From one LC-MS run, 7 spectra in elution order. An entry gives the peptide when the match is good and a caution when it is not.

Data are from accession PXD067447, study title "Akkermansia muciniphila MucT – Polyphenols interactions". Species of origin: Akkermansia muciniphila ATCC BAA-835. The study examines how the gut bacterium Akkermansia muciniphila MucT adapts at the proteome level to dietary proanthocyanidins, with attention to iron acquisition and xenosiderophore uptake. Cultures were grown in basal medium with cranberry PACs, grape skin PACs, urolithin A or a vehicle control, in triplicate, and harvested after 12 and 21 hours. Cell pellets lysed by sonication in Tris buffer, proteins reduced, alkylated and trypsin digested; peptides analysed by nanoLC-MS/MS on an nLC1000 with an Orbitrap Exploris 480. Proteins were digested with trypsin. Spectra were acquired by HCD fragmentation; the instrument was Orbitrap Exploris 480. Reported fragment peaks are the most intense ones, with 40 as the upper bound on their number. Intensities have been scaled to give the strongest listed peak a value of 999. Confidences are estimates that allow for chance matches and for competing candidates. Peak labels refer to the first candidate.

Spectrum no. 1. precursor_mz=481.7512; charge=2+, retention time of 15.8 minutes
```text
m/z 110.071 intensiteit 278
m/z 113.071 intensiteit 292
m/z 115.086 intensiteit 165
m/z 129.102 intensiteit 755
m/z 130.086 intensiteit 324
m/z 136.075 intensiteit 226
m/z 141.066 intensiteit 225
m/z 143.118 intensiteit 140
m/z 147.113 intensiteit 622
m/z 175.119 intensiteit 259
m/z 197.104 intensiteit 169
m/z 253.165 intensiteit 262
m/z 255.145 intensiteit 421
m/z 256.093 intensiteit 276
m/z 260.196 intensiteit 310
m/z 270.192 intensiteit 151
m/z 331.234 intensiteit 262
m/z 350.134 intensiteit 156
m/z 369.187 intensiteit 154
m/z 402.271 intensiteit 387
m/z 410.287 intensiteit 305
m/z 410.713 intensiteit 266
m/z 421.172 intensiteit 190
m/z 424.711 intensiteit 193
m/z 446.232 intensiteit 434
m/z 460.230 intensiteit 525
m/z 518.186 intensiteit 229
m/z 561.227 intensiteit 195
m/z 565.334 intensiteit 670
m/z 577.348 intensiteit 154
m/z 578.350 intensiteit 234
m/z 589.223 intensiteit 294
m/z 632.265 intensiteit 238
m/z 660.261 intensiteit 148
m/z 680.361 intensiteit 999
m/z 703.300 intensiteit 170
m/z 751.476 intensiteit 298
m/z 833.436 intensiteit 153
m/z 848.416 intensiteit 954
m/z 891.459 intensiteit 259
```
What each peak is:
ion	m/z
y(1)	147.113
y(2)	260.196
y(8)	891.459
y(8)++	446.232
b(7)	703.300
y(1)-H2O	129.102
y(1)-NH3	130.086
First choice: AM[Oxidation]GIADQLK
Assignment confidence: fairly confident, 95%
Elemental formula: C40H71N11O14S
Calculated monoisotopic mass: 961.4903 Da
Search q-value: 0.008
Residues the ladder does not order: M2-Q7

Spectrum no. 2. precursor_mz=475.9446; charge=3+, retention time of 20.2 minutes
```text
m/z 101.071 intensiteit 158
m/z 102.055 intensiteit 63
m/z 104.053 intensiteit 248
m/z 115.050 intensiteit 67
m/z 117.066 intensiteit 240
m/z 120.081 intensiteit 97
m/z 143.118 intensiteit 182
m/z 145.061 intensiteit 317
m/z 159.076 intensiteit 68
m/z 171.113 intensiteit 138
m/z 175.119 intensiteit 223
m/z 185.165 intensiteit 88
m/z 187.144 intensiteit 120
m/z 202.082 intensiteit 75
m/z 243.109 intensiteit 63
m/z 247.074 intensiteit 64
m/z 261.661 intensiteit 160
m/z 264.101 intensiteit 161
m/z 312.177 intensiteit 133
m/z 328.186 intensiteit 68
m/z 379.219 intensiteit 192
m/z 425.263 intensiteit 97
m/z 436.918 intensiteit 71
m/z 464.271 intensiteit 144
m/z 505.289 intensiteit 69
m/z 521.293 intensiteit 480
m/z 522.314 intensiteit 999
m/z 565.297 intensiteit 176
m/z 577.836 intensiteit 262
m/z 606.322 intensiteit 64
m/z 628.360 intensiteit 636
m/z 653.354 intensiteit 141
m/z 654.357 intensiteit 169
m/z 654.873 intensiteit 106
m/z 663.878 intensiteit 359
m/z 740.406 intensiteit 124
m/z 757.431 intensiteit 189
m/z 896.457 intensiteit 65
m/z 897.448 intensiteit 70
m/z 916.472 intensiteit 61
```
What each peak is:
ion	m/z
y(1)	175.119
y(6)	757.431
y(6)++	379.219
y(8)++	464.271
y(9)++	521.293
y(10)++	577.836
y(11)++	628.360
y(12)++	663.878
b(2)	171.113
y(6)-NH3	740.406
y(12)-H2O++	654.873
a(2)	143.118
imm(E)	102.055
First choice: VATLNGIPVETRR
Assignment confidence: confident, 99%
Elemental formula: C61H108N20O19
Calculated monoisotopic mass: 1424.8100 Da
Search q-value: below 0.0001
Residues the ladder does not order: G6-I7, P8-R12
Further peaks fit a co-eluting peptide: SGGTIRPGFEGGQMPLHR (4+, m/z 474.99): b(2) 145.061, b(3) 202.082, y(2) 312.177, y(3) 425.263, y(4) 522.314, y(5) 653.354

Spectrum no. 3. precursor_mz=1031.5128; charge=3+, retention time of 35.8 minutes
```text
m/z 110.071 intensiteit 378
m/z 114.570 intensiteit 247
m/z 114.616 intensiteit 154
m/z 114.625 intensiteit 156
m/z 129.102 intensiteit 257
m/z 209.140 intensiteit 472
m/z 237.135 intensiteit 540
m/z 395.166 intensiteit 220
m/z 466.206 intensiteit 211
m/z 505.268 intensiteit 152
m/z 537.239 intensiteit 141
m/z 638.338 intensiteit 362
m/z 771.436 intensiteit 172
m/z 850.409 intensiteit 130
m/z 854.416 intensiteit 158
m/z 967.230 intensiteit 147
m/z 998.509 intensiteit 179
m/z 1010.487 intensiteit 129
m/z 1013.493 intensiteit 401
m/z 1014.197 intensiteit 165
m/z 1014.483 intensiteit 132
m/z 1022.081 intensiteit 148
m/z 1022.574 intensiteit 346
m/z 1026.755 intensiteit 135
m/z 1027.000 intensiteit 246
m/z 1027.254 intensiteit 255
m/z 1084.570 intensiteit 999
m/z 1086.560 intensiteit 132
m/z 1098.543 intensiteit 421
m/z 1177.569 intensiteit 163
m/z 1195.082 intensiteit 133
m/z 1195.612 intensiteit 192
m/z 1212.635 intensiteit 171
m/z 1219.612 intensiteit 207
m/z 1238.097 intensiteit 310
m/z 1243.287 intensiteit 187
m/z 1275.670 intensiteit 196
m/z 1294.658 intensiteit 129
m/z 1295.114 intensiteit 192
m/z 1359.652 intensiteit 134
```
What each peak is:
ion	m/z
y(7)	771.436
y(10)	1098.543
y(15)++	850.409
y(22)++	1238.097
b(4)	505.268
b(24)++	1359.652
First choice: VLYEISTGKDRMDFPELPDDLPEGTVR
Assignment confidence: tentative, 60%
Runners-up: none of these [tentative, 40%]
Further peaks fit a co-eluting peptide: DAAHAAFMDKMVRDELAFAGNGKIYSVKPAGDTLAVANR (4+, m/z 1031.02): b(4) 395.166, b(5) 466.206, b(6) 537.239, y(11) 1084.570

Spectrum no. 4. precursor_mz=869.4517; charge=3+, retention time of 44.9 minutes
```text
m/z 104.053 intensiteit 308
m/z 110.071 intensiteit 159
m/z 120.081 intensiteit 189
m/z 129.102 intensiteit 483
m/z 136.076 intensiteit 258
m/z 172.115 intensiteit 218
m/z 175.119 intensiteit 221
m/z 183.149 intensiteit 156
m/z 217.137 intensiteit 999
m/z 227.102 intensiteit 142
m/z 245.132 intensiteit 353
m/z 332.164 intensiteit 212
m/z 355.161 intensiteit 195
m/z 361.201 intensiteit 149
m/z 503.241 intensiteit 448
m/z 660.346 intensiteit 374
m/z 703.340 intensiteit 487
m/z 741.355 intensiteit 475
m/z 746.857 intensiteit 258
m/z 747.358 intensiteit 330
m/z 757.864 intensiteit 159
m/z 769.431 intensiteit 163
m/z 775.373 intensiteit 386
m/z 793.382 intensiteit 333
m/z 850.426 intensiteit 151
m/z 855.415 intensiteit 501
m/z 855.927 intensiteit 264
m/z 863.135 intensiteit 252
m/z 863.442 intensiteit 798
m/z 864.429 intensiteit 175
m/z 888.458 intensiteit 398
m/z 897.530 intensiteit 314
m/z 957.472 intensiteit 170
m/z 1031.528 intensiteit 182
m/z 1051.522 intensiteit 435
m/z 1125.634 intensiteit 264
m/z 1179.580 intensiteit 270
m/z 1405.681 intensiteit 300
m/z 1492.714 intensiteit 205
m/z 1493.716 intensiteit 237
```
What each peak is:
ion	m/z
y(1)	175.119
y(8)	769.431
y(9)	897.530
y(11)	1125.634
b(8)++	503.241
b(12)++	741.355
b(14)++	855.415
b(21)-NH3++	1179.580
precursor-H2O+++	863.442
imm(F)	120.081
imm(Y)	136.076
First choice: ERYRDLGDFITDLDKAIANPAGR
Assignment confidence: tentative, 60%
Runners-up: none of these [tentative, 40%]

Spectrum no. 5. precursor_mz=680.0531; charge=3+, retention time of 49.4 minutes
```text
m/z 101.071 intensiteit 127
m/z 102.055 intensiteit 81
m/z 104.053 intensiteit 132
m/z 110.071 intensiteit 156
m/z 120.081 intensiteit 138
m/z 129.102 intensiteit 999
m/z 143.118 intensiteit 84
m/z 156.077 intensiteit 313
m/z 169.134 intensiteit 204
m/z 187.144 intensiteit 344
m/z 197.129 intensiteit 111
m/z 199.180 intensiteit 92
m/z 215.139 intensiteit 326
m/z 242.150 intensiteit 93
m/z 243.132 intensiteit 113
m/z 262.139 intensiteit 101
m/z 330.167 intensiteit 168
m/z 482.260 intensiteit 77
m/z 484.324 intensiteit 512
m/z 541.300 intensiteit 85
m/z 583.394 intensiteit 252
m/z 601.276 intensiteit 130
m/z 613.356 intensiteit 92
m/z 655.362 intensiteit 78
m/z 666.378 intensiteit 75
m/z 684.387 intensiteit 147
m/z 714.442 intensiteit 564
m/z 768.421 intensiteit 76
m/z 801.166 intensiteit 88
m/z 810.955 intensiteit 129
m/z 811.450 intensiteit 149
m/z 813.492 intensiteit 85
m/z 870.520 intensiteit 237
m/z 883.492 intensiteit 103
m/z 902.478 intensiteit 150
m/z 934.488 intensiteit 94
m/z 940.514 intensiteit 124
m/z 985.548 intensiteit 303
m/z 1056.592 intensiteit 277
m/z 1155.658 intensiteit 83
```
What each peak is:
ion	m/z
y(4)	484.324
y(5)	583.394
y(6)	714.442
y(7)	813.492
y(8)	870.520
y(9)	985.548
y(10)	1056.592
y(11)	1155.658
b(2)	215.139
b(3)	330.167
b(6)	613.356
b(7)	684.387
b(9)	883.492
b(2)-H2O	197.129
b(5)-H2O	482.260
b(7)-H2O	666.378
a(2)	187.144
internal-GIA	242.150
imm(Q)	101.071
imm(M)	104.053
First choice: TIDIGIAAQVADGVMVPVLR
Assignment confidence: confident, 99%
Elemental formula: C90H156N24O27S
Calculated monoisotopic mass: 2037.1292 Da
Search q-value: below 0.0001
Residues the ladder does not order: T1-I2, I4-I6, A8-Q9, P17-R20

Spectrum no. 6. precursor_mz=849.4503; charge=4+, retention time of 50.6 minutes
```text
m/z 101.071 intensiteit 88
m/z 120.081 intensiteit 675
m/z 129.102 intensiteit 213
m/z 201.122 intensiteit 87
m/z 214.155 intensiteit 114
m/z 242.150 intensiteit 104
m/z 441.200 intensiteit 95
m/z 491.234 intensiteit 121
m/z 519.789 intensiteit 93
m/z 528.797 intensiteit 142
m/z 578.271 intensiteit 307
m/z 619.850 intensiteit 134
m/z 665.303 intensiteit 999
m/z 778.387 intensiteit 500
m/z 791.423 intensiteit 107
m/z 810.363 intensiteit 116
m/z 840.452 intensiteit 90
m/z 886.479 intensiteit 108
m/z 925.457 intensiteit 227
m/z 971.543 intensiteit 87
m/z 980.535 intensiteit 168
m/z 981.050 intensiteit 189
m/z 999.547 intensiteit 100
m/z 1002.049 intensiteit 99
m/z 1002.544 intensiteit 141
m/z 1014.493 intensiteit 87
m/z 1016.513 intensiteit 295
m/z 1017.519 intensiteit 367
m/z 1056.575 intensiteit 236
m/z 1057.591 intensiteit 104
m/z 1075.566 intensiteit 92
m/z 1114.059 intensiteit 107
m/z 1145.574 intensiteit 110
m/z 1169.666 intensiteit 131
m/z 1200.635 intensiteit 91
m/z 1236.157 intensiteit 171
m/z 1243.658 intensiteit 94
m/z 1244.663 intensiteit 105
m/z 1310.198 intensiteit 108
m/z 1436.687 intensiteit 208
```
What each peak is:
ion	m/z
y(9)	1075.566
y(14)++	840.452
y(17)++	1002.049
b(2)	242.150
b(9)	1002.544
a(1)	101.071
a(2)	214.155
imm(F)	120.081
First choice: QIVQSADLFQDFPIIKFIDTNKNLNDTTR
Assignment confidence: tentative, 60%
Runners-up: none of these [tentative, 40%]

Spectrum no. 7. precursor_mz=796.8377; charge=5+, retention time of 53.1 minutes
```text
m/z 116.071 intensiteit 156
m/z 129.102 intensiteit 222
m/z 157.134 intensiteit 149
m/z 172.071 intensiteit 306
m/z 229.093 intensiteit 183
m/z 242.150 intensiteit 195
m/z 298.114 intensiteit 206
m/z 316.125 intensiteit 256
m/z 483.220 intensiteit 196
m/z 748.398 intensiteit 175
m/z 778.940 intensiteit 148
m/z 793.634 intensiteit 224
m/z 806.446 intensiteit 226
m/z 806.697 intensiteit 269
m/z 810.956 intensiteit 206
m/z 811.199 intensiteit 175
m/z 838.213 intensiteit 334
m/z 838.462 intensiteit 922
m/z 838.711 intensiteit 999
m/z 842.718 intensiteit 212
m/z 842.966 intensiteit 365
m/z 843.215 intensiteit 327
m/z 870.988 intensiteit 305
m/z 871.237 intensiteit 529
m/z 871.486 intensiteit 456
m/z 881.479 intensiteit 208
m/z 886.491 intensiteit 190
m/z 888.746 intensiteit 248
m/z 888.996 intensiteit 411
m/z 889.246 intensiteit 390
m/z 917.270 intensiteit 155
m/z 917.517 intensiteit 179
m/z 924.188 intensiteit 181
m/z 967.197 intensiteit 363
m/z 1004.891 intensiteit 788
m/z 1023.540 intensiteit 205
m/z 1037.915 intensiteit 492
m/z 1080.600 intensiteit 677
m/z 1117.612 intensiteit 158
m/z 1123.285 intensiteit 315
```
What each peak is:
ion	m/z
y(6)	748.398
y(16)++	881.479
y(24)+++	886.491
y(25)+++	924.188
y(26)+++	967.197
y(27)+++	1004.891
y(28)+++	1037.915
y(29)+++	1080.600
y(30)+++	1123.285
b(2)	172.071
b(3)	229.093
b(4)	316.125
b(4)-H2O	298.114
b(6)-NH3	483.220
First choice: NGGSLALQQVLELAVLRDDLIASLKNTEAAKEAYPLR
Assignment confidence: fairly confident, 90%
Elemental formula: C175H295N49O56
Calculated monoisotopic mass: 3979.1742 Da
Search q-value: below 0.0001
Residues the ladder does not order: N1-G2, L5-L7, A14-I21, A22-K31, E32-R37